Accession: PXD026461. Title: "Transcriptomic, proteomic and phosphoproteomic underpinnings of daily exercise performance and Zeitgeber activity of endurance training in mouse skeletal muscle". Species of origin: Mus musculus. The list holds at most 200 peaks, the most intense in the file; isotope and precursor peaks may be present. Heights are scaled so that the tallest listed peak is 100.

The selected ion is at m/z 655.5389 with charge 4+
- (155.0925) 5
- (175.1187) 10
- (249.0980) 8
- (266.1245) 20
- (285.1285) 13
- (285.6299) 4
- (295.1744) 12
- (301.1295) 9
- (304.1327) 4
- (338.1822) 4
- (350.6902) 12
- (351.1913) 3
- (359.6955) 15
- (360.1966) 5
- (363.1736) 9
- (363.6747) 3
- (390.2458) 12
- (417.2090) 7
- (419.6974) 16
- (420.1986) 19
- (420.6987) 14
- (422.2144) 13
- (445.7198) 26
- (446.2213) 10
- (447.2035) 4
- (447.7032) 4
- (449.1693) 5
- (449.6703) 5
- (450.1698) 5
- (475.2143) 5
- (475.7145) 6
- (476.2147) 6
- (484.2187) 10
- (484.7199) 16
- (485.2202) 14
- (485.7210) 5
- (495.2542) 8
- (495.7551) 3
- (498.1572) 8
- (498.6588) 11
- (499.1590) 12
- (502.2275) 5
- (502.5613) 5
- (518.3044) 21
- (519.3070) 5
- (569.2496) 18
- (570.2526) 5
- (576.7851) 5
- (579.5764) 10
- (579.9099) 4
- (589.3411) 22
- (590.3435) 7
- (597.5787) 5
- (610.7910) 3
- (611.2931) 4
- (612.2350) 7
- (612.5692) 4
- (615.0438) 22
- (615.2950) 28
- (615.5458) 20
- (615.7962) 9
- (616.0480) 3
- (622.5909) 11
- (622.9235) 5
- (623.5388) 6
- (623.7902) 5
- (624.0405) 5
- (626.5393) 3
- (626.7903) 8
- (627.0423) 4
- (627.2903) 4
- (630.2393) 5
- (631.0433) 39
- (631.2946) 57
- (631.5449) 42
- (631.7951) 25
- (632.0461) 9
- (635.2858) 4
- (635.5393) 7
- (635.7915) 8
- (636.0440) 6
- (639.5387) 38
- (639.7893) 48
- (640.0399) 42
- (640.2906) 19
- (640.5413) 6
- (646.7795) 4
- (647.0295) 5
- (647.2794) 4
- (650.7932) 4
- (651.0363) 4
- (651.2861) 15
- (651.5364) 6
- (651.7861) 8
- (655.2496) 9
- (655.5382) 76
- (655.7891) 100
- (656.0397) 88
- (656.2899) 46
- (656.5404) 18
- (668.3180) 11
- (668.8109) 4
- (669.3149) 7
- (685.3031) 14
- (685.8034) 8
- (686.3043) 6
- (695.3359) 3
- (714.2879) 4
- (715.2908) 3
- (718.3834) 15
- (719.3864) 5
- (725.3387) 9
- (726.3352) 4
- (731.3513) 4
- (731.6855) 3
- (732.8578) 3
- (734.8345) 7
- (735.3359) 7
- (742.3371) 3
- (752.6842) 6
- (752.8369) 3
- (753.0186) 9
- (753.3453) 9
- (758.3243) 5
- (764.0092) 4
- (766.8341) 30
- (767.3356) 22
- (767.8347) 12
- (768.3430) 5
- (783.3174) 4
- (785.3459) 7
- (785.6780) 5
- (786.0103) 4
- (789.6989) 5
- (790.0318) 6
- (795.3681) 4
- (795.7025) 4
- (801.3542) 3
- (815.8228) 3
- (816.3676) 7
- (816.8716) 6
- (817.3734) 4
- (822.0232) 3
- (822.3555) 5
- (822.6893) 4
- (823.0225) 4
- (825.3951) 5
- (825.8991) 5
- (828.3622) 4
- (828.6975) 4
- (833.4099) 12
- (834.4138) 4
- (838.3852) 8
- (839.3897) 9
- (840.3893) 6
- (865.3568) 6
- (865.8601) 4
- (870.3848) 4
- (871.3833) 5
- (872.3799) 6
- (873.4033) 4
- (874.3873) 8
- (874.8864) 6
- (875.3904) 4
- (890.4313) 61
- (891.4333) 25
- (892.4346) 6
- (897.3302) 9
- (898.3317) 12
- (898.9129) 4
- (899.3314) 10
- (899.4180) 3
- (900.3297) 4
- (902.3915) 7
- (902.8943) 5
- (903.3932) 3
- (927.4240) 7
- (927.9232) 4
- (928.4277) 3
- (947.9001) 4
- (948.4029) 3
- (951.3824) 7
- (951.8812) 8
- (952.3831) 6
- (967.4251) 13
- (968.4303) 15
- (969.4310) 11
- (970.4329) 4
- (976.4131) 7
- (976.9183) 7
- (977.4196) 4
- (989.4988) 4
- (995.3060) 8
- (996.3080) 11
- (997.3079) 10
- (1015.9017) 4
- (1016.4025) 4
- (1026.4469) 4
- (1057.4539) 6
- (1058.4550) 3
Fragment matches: y1 +R = 175.1187 | y3 +SK = 390.2458 | y4 +Q = 518.3044 | y5 +A = 589.3411 | y5^2 = 295.1744 | y6 +E = 718.3834 | y6^2 = 359.6955 | y7 +D = 833.4099 | y7^2 = 417.2090 | y8 +G = 890.4313 | y8^2 = 445.7198 | y9 +V = 989.4988 | y9^2 = 495.2542 | y10^2 +Y = 576.7851 | y15^2 = 874.3873 | y16^2 +M(ox) = 947.9001 | y17^2 +G = 976.4131 | y21^3 = 785.3459 | b2 +HQ = 266.1245 | b4 +GV = 422.2144 | b5 +M(ox) = 569.2496 | b5^2 = 285.1285 | b6 +V = 668.3180 | b7 +G = 725.3387 | b7^2 = 363.1736 | b8 +M(ox) = 872.3799 | b10 +GQ = 1057.4539 | b12^2 +KD = 650.7932 | b14^2 +S(ph)Y = 815.8228 | b15^2 +V = 865.3568 | b17^2 +GD = 951.3824 | b18^2 +E = 1015.9017 | y6-H2O^2 = 350.6902 | y8-NH3 = 873.4033 | y11-H3PO4^2 = 611.2931 | y12-H3PO4^2 = 668.8109 | y13-H3PO4^2 = 732.8578 | y15-H3PO4^2 = 825.3951 | y16-H3PO4^2 = 898.9129 | y17-H3PO4^2 = 927.4240 | b2-NH3 = 249.0980 | b13-H3PO4^2 = 685.3031 | b14-H3PO4^2 = 766.8341 | b17-H3PO4^2 = 902.3915 | p-H3PO4^4 = 631.0433 | p-CH4SO^4 = 639.5387 | p-H2O^4 = 651.0363 | p^4 = 655.5382 | int(GVM(ox)) = 304.1327 | b5^2 13C = 285.6299 | y6-H2O^2 13C = 351.1913 | y6^2 13C = 360.1966 | b7^2 13C = 363.6747 | y8^2 13C = 446.2213 | y9^2 13C = 495.7551 | y4 13C = 519.3070 | b5 13C = 570.2526 | y5 13C = 590.3435 | p-H3PO4^4 13C = 631.2946 | p-H3PO4^4 13C2 = 631.5449 | p-H3PO4^4 13C3 = 631.7951 | p-CH4SO^4 13C = 639.7893 | p-CH4SO^4 13C2 = 640.0399 | p-CH4SO^4 13C3 = 640.2906 | p^4 13C = 655.7891 | p^4 13C2 = 656.0397 | p^4 13C3 = 656.2899 | b6 13C = 669.3149 | b13-H3PO4^2 13C = 685.8034 | b13-H3PO4^2 13C2 = 686.3043 | y6 13C = 719.3864 | b7 13C = 726.3352 | b14-H3PO4^2 13C = 767.3356 | b14-H3PO4^2 13C2 = 767.8347 | b14-H3PO4^2 13C3 = 768.3430 | y21^3 13C = 785.6780 | y21^3 13C2 = 786.0103 | y15-H3PO4^2 13C = 825.8991 | y7 13C = 834.4138 | b15^2 13C = 865.8601 | y15^2 13C = 874.8864 | y15^2 13C2 = 875.3904 | y8 13C = 891.4333 | y8 13C2 = 892.4346 | y16-H3PO4^2 13C = 899.4180 | b17-H3PO4^2 13C = 902.8943 | b17-H3PO4^2 13C2 = 903.3932 | y17-H3PO4^2 13C = 927.9232 | y17-H3PO4^2 13C2 = 928.4277 | y16^2 13C = 948.4029 | b17^2 13C = 951.8812 | b17^2 13C2 = 952.3831 | y17^2 13C = 976.9183 | y17^2 13C2 = 977.4196 | b18^2 13C = 1016.4025 | b10 13C = 1058.4550
Proposed sequence: HQGVM(ox)VGM(ox)GQKDS(ph)YVGDEAQSKR
Chance of being right: 0.99
Calculated mass: 2618.1255 Da; Residues whose order the peaks leave open: H1-Q2, G3-V4, G9-Q10, K11-D12, S21-K22